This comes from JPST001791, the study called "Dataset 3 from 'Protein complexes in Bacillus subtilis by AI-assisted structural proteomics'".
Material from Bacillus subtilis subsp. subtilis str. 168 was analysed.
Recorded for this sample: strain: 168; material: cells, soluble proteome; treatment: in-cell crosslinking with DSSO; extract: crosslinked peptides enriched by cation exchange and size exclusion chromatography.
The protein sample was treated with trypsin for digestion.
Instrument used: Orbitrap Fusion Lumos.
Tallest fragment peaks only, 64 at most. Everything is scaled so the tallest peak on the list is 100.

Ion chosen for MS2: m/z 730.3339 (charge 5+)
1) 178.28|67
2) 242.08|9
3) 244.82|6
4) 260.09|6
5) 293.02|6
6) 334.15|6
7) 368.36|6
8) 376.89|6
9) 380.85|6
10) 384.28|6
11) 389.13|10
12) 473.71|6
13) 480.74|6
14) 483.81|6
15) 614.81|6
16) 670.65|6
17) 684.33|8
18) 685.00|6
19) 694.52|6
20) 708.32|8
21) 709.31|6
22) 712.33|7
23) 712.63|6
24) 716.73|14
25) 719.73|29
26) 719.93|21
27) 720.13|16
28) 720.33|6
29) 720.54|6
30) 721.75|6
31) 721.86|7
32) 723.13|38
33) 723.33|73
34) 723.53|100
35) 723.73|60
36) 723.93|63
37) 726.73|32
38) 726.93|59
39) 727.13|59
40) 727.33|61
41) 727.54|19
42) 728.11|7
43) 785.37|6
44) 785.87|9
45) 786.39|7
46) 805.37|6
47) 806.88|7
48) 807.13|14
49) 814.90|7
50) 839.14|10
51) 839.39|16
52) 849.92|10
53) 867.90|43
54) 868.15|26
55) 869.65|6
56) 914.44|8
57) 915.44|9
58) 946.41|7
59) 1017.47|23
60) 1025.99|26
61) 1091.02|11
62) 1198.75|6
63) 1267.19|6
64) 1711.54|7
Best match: GSDESDDAKTEAQVQSTAEAGQDVAKEEQAQEPAK
Confidence: low, 60%
Neutral mass: 3646.633 Da
Annotation: 727.33 precursor-17^5 iso2, 727.13 precursor-17^5 iso1, 726.93 precursor-17^5, 726.73 precursor-18^5, 727.54 precursor-17^5 iso3, 389.13 b4, 849.92 y16^2, 242.08 b3-18, 914.44 y17^2, 721.86 y13^2, 260.09 b3, 614.81 y11^2